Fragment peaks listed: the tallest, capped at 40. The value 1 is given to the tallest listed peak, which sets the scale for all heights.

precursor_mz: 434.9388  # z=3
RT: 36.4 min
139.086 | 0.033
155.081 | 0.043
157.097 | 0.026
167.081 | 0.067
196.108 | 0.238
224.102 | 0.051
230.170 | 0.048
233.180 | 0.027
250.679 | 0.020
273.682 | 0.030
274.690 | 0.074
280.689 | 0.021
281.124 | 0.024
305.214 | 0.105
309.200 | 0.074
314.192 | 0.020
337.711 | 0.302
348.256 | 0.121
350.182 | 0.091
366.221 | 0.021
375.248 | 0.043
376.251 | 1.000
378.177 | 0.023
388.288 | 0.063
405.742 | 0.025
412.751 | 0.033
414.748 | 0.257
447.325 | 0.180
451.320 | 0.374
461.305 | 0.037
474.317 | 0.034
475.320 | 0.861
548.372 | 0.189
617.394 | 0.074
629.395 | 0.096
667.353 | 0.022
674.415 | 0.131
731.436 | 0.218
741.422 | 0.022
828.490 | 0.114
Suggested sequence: [TMTpro]-AVPGGS[Dehydrated]PK[TMTpro] 90%
Mods: a TMTpro tag on the N-terminus, dehydration on S6 and a TMTpro tag on K8; Monoisotopic mass: 1301.7953 Da; Mass error: -0.5 ppm; Backbone bonds with an ion: 7 of 7; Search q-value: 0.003; Protein match: Rho guanine nucleotide exchange factor 26 (ARHGEF26, Q96DR7); Protein positions: 119-126; Organism: Homo sapiens; Order not fixed by the main ion series: none
Assigned peaks:
139.086 | 0.033 (int(S[Dehydrated]P-CO))
155.081 | 0.043 (int(PG))
157.097 | 0.026 (n/a)
167.081 | 0.067 (int(S[Dehydrated]P))
196.108 | 0.238 (n/a)
224.102 | 0.051 (int(GS[Dehydrated]P))
230.170 | 0.048 (n/a)
233.180 | 0.027 (n/a)
250.679 | 0.020 (n/a)
273.682 | 0.030 (n/a)
274.690 | 0.074 (y2++)
280.689 | 0.021 (n/a)
281.124 | 0.024 (int(PGGS[Dehydrated]))
305.214 | 0.105 (cleaved tag)
309.200 | 0.074 (y3++)
314.192 | 0.020 (n/a)
337.711 | 0.302 (y4++)
348.256 | 0.121 (a1)
350.182 | 0.091 (n/a)
366.221 | 0.021 (y5++)
375.248 | 0.043 (n/a)
376.251 | 1.000 (b1)
378.177 | 0.023 (int(PGGS[Dehydrated]P))
388.288 | 0.063 (n/a)
405.742 | 0.025 (y6-H2O++)
412.751 | 0.033 (n/a)
414.748 | 0.257 (y6++)
447.325 | 0.180 (a2)
451.320 | 0.374 (y1)
461.305 | 0.037 (n/a)
474.317 | 0.034 (n/a)
475.320 | 0.861 (b2)
548.372 | 0.189 (y2)
617.394 | 0.074 (y3)
629.395 | 0.096 (b4)
667.353 | 0.022 (n/a)
674.415 | 0.131 (y4)
731.436 | 0.218 (y5)
741.422 | 0.022 (n/a)
828.490 | 0.114 (y6)

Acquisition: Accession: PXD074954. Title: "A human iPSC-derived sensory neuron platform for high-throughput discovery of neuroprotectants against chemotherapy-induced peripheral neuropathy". Sample origin: Homo sapiens. Digestion of the proteins employed trypsin. Precursors were fragmented using HCD; instrument: Orbitrap Ascend.